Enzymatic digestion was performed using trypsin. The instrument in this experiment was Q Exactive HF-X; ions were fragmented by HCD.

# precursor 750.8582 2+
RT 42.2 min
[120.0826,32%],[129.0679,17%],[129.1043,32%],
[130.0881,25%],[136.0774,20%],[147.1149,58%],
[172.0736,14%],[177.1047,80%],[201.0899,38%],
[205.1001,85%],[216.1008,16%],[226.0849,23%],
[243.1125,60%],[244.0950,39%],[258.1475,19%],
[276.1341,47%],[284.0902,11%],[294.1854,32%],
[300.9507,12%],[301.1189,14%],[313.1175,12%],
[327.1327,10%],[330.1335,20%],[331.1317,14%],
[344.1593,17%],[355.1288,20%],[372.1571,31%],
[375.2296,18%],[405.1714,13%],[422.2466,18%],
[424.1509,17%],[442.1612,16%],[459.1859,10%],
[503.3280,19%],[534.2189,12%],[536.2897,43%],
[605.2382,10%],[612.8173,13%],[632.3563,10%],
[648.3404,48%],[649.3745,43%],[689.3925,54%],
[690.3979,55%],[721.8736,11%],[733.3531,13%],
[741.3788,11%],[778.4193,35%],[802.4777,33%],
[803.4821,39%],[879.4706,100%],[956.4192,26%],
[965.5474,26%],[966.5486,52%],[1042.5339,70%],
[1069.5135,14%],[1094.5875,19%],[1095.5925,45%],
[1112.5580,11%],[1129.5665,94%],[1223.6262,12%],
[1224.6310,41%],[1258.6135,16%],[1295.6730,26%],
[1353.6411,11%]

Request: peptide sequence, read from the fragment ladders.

A precursor at m/z 750.8582 with charge 2+ means a neutral mass of 1499.702 Da.

Reading from the C-terminal end, the y series starts at water plus a proton (19.018):
y1 147.1149: +128.0971 = K
y2 294.1854: +147.0705 = F
y3 422.2466: +128.0612 = Q
y4 536.2897: +114.0431 = N
y5 649.3745: +113.0848 = L/I
y6 778.4193: +129.0448 = E
y7 879.4706: +101.0513 = T
y8 1042.5339: +163.0633 = Y
y9 1129.5665: +87.0326 = S
y10 1258.6135: +129.0470 = E
Step from the final y ion to the whole peptide (MH+): 242.10 = perhaps N + Q (order unknown)

b ladder, read from the N-terminal end, beginning with a proton (1.007):
b 129.0679: +128.0606 = perhaps Q, or A + G (order unknown)
b 243.1125: +114.0446 = N
b 372.1571: +129.0446 = E
b 459.1859: +87.0288 = S

Result: {128.0606}NESYTELNQFK, incomplete where a mass is shown. L is written for L/I.

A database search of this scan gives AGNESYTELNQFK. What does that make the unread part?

AG accounts for the 128.0606 gap (calc. 128.059).
Total: 1499.689 Da calculated, 1499.702 Da from the precursor.

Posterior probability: 90%
Ion assignments: 120.0826 = immonium F; 129.0679 = b2; 129.1043 = y1-H2O; 130.0881 = y1-NH3; 136.0774 = immonium Y; 147.1149 = y1; 172.0736 = int. GN; 216.1008 = int. NE-CO; 226.0849 = b3-NH3; 243.1125 = b3; 244.0950 = int. NE; 294.1854 = y2; 301.1189 = int. GNE; 313.1175 = int. NES-H2O; 331.1317 = int. NES; 344.1593 = a4; 355.1288 = b4-NH3; 372.1571 = b4; 422.2466 = y3; 442.1612 = b5-NH3; 459.1859 = b5; 536.2897 = y4; 649.3745 = y5; 778.4193 = y6; 879.4706 = y7; 1042.5339 = y8; 1129.5665 = y9; 1258.6135 = y10
Looks chimeric with: GFAEEYLGEKVEK (2+), giving 205.1001 = b2; 375.2296 = y3; 503.3280 = y4; 689.3925 = y6; 802.4777 = y7; 965.5474 = y8; 1094.5875 = y9; 1223.6262 = y10